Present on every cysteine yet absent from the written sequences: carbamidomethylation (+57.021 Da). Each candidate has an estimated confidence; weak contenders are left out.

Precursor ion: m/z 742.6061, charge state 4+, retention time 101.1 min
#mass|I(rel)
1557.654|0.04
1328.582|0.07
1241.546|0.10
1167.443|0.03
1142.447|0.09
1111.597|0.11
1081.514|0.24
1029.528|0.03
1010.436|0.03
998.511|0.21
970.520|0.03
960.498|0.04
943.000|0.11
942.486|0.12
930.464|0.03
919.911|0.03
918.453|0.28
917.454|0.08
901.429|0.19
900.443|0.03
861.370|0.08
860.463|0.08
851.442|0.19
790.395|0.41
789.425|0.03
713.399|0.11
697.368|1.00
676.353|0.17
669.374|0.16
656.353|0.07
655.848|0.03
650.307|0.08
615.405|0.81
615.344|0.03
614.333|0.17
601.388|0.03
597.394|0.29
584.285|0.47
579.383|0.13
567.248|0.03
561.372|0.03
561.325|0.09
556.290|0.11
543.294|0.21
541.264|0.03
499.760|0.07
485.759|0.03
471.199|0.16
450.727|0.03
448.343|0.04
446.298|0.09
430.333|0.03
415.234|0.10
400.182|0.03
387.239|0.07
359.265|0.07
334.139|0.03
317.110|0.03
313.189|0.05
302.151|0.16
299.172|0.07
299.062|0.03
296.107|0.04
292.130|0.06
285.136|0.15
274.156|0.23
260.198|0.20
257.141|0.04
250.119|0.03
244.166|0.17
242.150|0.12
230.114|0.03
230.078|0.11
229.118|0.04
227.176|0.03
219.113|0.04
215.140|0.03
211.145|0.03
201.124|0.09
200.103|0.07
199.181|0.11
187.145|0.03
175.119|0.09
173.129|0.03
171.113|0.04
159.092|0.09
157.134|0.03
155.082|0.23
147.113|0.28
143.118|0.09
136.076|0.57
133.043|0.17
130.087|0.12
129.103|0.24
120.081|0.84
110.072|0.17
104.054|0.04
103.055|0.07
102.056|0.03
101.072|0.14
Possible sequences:
1. HFADLLPGFLQAVNDSCYQNDDSVLK as its M+1 isotope 0.90
PTMs: only the fixed ones | Formula: C131H196N34O43S | Explained intensity: 73% | Backbone bonds with an ion: 20 of 25 | Organism: Homo sapiens | Residues the ladder does not order: H1-F2, A3-D4, P7-G8, Q11-A12, N14-D15
Peak labels:
immonium Q 101.072
immonium H 110.072
immonium F 120.081
y1-H2O 129.103
y1-NH3 130.087
immonium C(cam) 133.043
immonium Y 136.076
internal AV-CO 143.118
y1 147.113
internal PG 155.082
internal AV 171.113
internal LL-CO 199.181
internal QA 200.103
internal DL-CO 201.124
internal LP 211.145
y4-NH3(2+) 215.140
internal FA 219.113
internal LL 227.176
internal DL 229.118
internal ND 230.078
internal LQ 242.150
a2 257.141
y2 260.198
b2 285.136
internal YQ 292.130
internal QAV 299.172
internal PGF 302.151
internal LQA 313.189
internal NDS 317.110
internal FAD 334.139
y3 359.265
internal AVND 400.182
internal LPGF 415.234
y4 446.298
y8-H2O(2+) 450.727
b4 471.199
b9(2+) 499.760
y9(2+) 541.264
internal PGFLQ 543.294
a5 556.290
y5 561.325
b5 584.285
internal PGFLQA 614.333
b12(2+) 655.848
b12(2+)+i 656.353
a6 669.374
y6 676.353
b6 697.368
y7 790.395
b8 851.442
y8-H2O 900.443
y8-NH3 901.429
y8 918.453
a9 970.520
b9 998.511
y9 1081.514
b10 1111.597
y10 1241.546
y11 1328.582
y13 1557.654

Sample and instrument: The material is from Homo sapiens. The sample: material: kidney tissue; method: LC-MS/MS, Q Exactive HF. Enzyme: trypsin. Precursors were fragmented using HCD.